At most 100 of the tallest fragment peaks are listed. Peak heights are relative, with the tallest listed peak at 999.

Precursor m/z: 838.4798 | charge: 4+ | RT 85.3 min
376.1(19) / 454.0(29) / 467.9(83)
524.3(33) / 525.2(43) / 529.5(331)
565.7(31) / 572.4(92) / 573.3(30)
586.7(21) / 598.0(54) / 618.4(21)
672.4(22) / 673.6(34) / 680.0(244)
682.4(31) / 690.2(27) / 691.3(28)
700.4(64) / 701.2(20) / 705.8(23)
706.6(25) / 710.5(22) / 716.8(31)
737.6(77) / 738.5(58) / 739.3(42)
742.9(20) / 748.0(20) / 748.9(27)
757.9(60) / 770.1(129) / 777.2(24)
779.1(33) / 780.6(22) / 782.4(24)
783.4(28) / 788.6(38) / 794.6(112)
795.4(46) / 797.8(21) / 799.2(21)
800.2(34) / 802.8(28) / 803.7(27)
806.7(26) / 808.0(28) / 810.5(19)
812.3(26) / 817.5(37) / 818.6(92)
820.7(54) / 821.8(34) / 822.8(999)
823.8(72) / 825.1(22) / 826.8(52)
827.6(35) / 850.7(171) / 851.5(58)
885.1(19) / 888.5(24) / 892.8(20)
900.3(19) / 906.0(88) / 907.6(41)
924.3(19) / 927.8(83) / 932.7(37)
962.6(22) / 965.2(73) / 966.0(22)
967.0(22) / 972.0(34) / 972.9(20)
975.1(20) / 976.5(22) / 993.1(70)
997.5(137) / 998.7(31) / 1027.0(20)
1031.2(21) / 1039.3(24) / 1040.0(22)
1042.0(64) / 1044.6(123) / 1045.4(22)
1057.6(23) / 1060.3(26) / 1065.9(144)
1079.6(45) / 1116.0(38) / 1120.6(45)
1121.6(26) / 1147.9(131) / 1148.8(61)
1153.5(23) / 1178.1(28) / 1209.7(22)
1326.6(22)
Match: [+229.1629]-IK[+229.1629]PHLM[+15.9949]SQELPEDWDK[+229.1629]QPVK[+229.1629] - secure
Mods: a TMT 6/10/11-plex tag on the N-terminus, a TMT 6/10/11-plex tag on K2, oxidation on M6, a TMT 6/10/11-plex tag on K16 and a TMT 6/10/11-plex tag on K20
Elemental formula: C141[13C]16H252N32[15N]4O41S
Calculated mass: 3349.8880 Da
Explained intensity: 24%
Backbone bonds with an ion: 6 of 19
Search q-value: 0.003
Protein's organism: Homo sapiens
Order not fixed by the main ion series: I1-H4, L5-E9, P11-D13, W14-D15, K16-Q17, P18-K20
Marked peaks:
b4++ 467.9
y5++ 529.5
y3 572.4
y3 iso1 573.3
y7++ 680.0
b9++ 770.1
y10++ 850.7
b13++ 997.5
y5 1057.6
b15++ 1147.9

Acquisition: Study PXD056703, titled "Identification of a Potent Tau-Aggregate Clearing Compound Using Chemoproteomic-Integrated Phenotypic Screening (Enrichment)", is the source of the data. The sample was prepared from Homo sapiens. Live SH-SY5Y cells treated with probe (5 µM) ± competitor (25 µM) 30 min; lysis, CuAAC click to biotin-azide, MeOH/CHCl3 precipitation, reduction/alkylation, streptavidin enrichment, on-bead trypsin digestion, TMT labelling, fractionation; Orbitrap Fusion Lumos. Experimental condition: strain: SH-SY5Y; material: cell lysate; extract: streptavidin enrichment of probe-labelled proteins. Proteins were digested with trypsin. Instrument and fragmentation method: Orbitrap Fusion Lumos, CID. Low-resolution MS/MS; allow 0.5 m/z on fragment masses.